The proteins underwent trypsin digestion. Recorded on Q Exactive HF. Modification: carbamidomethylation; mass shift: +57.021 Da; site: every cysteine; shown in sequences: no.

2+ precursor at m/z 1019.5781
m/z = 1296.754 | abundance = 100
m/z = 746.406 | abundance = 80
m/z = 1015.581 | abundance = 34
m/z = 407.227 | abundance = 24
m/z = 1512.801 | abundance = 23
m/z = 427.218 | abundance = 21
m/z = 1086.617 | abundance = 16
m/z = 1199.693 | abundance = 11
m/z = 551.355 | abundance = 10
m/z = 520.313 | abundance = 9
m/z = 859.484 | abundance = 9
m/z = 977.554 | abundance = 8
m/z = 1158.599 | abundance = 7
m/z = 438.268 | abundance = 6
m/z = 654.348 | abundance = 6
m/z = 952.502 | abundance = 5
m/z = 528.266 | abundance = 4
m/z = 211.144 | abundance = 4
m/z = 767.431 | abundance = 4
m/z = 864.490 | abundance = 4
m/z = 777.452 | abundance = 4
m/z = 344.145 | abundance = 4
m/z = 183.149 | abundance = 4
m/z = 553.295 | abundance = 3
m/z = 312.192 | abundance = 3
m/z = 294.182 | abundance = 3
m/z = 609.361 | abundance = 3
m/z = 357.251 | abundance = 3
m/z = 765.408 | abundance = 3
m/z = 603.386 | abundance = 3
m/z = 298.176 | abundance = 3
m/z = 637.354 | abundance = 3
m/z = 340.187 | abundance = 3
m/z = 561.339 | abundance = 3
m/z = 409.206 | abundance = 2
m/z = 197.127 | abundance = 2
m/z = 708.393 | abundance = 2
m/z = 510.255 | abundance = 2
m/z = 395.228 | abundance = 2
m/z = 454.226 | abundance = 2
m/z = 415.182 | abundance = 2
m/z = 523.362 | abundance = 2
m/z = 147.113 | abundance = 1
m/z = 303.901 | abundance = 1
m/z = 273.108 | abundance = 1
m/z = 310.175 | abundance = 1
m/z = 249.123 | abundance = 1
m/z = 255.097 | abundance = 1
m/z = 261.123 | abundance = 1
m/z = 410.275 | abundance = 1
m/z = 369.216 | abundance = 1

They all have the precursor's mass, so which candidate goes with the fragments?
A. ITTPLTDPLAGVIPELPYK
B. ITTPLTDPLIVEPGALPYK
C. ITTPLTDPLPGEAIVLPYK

A fits best. b and y ions matched: 10 for A, 8 for B and 8 for C.

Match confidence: 0.99
Explained peaks:
| m/z | ion |
|---|---|
| 147.113 | y1+ |
| 310.175 | y2+ |
| 407.227 | y3+ |
| 520.313 | y4+ |
| 746.406 | y6+ |
| 859.484 | y7+ |
| 1015.581 | y9+ |
| 1086.617 | y10+ |
| 1199.693 | y11+ |
| 1296.754 | y12+ |
| 197.127 | b2-H2O+ |
| 298.176 | b3-H2O+ |
| 395.228 | b4-H2O+ |
| 609.361 | b6-H2O+ |
| 183.149 | PL-CO internal |
| 211.144 | PL internal |
| 261.123 | PY internal |
| 294.182 | TPL-H2O internal |
| 312.192 | TPL internal |
| 340.187 | IPE internal |
| 427.218 | PLTD internal |
| 438.268 | PLAGV internal |
| 551.355 | PLAGVI internal |
| 637.354 | PLTDPL internal |